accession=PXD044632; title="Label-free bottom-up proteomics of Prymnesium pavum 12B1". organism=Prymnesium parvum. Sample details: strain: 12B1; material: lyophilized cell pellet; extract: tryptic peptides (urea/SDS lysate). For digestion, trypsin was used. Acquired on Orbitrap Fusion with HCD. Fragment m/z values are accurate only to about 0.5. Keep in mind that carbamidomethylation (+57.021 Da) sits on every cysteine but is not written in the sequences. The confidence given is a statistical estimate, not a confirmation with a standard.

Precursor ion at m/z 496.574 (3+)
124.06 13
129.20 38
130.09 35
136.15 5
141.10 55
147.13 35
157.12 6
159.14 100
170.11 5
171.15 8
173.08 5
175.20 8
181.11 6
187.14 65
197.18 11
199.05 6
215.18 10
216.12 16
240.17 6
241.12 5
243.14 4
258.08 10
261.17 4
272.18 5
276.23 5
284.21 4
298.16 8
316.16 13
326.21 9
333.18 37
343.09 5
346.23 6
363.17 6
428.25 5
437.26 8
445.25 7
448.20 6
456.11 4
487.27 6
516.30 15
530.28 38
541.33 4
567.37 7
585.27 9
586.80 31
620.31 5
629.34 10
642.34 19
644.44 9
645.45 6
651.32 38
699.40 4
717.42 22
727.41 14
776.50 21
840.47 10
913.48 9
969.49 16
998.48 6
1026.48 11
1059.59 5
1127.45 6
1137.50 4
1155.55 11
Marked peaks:
- 147.13: y1
- 276.23: y2
- 333.18: y3
- 448.20: y4
- 620.31: y6
- 717.42: y7
- 437.26: y8²⁺
- 1059.59: y9
- 530.28: y9²⁺
- 586.80: y10²⁺
- 651.32: y11²⁺
- 187.14: b2
- 316.16: b3
- 215.18: b4²⁺
- 969.49: b8
- 1155.55: b10
- 129.20: y1-H2O
- 258.08: y2-H2O
- 642.34: y11-H2O²⁺
- 298.16: b3-H2O
- 1137.50: b10-H2O
- 840.47: a7
- 159.14: immonium W
Possible sequences:
1) GEELWRPTADGEK, 99%
Modifications: none
Molecular formula: C64H98N18O23
Intensity explained: 58%
Backbone bonds with an ion: 11 of 12